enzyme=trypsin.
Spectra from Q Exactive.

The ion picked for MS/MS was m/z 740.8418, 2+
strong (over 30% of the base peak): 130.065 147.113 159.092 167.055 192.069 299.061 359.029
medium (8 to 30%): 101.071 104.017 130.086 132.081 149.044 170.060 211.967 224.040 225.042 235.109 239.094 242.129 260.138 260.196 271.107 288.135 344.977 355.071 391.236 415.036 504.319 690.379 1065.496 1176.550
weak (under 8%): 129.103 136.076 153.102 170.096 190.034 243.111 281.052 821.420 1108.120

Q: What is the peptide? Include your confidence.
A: WTQDEMGEIMIK
Confidence in the match: very high, 99%

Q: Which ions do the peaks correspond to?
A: 159.092 imm. W | 147.113 y(1) | 101.071 imm. Q | 130.086 y(1)-NH3 | 260.196 y(2) | 1065.496 y(9) | 260.138 a(2) | 391.236 y(3) | 690.379 y(6) | 288.135 b(2) | 504.319 y(4) | 821.420 y(7) | 129.103 y(1)-H2O

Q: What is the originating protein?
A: Glycine betaine-binding protein OpuAC (opuAC, P46922), residues 144 to 155.

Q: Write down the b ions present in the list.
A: b2.